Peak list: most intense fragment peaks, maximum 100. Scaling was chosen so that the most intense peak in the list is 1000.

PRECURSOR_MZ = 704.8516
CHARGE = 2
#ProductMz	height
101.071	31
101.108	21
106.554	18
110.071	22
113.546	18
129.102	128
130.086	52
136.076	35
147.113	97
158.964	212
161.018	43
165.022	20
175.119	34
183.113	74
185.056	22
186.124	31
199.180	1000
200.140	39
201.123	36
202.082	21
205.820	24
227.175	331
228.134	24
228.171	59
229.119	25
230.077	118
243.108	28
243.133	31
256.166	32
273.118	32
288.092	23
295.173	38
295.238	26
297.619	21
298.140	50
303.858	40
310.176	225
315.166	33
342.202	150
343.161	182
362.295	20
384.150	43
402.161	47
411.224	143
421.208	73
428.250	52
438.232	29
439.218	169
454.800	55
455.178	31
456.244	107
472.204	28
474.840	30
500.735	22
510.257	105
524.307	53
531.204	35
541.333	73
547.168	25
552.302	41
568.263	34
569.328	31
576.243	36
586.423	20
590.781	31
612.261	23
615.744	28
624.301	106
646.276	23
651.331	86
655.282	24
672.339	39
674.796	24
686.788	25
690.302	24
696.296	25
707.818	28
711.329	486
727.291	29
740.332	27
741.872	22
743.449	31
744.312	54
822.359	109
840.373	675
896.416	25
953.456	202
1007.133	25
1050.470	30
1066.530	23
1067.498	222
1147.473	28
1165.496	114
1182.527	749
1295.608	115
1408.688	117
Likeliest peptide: LLDNLESNAEYK
Estimated confidence: 0.99
Modifications: none
Monoisotopic mass: 1407.6882 Da
Mass error: +0.3 ppm
Protein: Large ribosomal subunit protein uL22 (rpl22p, A0A060HD96)
Stretches of unproven order: none
What each peak is:
101.108 Imm-K
129.102 y1-H2O
130.086 y1-NH3
136.076 Imm-Y
147.113 y1
199.180 a2
200.140 NL-CO internal
201.123 LD-CO internal
202.082 SN internal
227.175 b2
228.134 NL internal
229.119 LD internal
230.077 DN internal
243.133 LE internal
273.118 SNA internal
310.176 y2
342.202 b3
343.161 LDN internal
402.161 ESNA internal
421.208 y3-H2O
428.250 a4
438.232 b4-H2O
439.218 y3
456.244 b4
472.204 DNLE internal
510.257 y4
541.333 a5
552.302 b5-NH3
569.328 b5
624.301 y5
711.329 y6
822.359 y7-H2O
840.373 y7
953.456 y8
1050.470 y9-NH3
1067.498 y9
1165.496 y10-NH3
1182.527 y10
1295.608 y11
1408.688 p

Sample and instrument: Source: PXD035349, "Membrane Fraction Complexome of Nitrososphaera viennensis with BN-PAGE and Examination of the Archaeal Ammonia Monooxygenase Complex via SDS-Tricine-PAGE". The specimen is from Nitrososphaera viennensis EN76. Sample conditions: strain: EN76; material: membrane fraction; medium: freshwater medium with ammonium chloride and pyruvate; setting: continuous bioreactor culture; extract: n-dodecyl-beta-D-maltoside solubilised membrane proteins, gel bands. The peptides result from digestion with trypsin. MS instrument: Q Exactive HF. The peak lists were processed by MaxQuant, which moves fragments of known charge to their 1+ m/z.